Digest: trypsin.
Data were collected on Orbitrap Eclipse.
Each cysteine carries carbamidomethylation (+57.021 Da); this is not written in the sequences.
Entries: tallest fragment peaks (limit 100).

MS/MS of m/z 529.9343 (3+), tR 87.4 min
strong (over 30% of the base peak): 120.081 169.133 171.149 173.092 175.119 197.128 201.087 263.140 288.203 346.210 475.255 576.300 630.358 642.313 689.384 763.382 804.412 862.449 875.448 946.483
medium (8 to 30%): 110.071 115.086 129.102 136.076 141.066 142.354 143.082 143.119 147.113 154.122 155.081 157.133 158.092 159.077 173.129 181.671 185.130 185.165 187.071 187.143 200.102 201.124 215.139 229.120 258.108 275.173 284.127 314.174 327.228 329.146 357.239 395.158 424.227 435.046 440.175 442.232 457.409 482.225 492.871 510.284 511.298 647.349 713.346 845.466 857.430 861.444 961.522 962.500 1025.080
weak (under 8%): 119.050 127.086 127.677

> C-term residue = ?
Lysine [K].

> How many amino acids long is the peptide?
17 residues long.

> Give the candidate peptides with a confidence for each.
AEGAAELAADLTEAGAK
Match confidence: secure, 99%

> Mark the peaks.
y(6): 576.300
y(9): 875.448
y(8): 804.412
y(7): 689.384
b(7): 642.313
y(5): 475.255
y(4): 346.210
y(10): 946.483
a(2): 173.092
b(2): 201.087
LT-H2O internal: 197.128
y(2)-NH3: 201.124
b(8): 713.346
y(3): 275.173
y(1)-H2O: 129.102
b(3): 258.108
b(4): 329.146
AEL internal: 314.174
y(1): 147.113
y(9)-H2O: 857.430
y(5)-H2O²⁺: 229.120
AA-CO internal: 115.086
LA-CO internal: 157.133
GAA internal: 200.102
EG-CO internal: 159.077
EG internal: 187.071
LA internal: 185.130
LT internal: 215.139
LT-CO internal: 187.143
AA internal: 143.082

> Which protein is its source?
Putative inactive phenolphthiocerol synthesis polyketide synthase type I Pks1 (pks1, P96285), residues 1266 to 1282.